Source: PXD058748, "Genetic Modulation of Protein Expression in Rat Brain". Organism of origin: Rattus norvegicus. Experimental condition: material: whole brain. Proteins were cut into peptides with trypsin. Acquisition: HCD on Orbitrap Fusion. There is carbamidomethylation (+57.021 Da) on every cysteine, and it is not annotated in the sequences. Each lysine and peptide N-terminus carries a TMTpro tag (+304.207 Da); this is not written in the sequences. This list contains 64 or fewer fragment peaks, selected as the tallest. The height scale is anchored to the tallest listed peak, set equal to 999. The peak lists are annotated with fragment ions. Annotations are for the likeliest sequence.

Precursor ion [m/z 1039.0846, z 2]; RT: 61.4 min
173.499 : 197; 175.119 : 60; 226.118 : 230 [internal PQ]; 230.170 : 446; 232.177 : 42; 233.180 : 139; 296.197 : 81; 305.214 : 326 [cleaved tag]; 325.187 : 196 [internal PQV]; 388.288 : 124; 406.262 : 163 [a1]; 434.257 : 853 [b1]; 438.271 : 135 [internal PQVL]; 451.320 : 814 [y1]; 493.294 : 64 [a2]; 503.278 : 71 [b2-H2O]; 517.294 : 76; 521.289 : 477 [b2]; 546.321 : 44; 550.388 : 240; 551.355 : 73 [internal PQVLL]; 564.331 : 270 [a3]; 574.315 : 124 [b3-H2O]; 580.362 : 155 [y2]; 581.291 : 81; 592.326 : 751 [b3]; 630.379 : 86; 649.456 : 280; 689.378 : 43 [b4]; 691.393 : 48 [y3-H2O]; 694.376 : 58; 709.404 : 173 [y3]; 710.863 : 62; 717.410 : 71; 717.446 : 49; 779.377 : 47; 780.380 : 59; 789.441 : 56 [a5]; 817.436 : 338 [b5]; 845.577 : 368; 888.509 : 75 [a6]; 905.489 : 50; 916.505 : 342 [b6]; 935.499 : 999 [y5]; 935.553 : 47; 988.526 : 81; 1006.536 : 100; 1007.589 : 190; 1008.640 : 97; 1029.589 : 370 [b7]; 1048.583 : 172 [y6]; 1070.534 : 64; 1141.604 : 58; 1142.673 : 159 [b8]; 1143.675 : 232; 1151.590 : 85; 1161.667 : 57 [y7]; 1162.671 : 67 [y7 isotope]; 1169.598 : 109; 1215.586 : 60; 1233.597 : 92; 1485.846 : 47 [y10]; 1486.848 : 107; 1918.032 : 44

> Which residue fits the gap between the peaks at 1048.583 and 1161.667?
The interval measures 113.084 and matches leucine or isoleucine (L/I), residue mass 113.084.

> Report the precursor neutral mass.
It comes to 2076.155 Da, via (m/z − 1.00728) × 2.

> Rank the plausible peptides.
ESAPQVLLPEEEK, very strong
Another precursor seems to contribute: EM[+15.9949]LSSTTYPVVVK (2+), giving 550.388 = y2, 581.291 = b2, 649.456 = y3, 694.376 = b3, 845.577 = y5, 1008.640 = y6, 1070.534 = b7, 1233.597 = b8